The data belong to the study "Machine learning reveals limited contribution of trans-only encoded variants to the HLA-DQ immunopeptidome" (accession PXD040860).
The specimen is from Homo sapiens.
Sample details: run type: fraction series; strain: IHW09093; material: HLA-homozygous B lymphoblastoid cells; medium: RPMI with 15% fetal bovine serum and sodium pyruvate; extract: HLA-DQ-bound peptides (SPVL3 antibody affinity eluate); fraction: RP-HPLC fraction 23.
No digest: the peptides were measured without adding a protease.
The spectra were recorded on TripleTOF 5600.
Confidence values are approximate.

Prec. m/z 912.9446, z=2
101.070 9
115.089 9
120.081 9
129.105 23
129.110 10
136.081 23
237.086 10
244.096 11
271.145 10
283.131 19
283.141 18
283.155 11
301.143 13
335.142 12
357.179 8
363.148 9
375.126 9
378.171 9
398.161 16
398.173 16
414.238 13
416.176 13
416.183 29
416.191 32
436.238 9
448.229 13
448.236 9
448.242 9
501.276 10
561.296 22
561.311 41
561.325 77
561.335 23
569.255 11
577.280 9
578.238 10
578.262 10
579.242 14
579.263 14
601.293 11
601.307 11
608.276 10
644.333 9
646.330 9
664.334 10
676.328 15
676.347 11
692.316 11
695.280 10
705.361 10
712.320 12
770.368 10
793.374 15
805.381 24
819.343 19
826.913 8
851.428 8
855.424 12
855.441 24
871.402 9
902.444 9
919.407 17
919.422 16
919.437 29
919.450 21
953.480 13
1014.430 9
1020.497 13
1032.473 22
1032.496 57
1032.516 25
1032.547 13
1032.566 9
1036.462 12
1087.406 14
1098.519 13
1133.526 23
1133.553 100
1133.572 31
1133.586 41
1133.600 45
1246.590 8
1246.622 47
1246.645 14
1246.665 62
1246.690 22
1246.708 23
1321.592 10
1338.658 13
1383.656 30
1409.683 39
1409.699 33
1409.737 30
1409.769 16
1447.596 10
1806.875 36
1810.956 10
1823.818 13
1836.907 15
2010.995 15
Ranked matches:
  DGKDYLTLNEDLRSW [0.99]
Formula: C80H121N21O28 | Share of listed intensity explained: 21% | Neutral mass: 1823.875 Da | Stretches of unproven order: K3-D4, R13-W15
Matched peaks: b3-18 = 283.141 | b4 = 416.176 | y3 = 448.229 | y4 = 561.311 | b5 = 579.242 | y5 = 676.347 | b6 = 692.316 | y11^2+ = 705.361 | b7 = 793.374 | y6 = 805.381 | y13^2+ = 826.913 | y14^2+ = 855.424 | y7 = 919.422 | b9 = 1020.497 | y8 = 1032.516 | y9 = 1133.553 | y10 = 1246.645 | y11 = 1409.699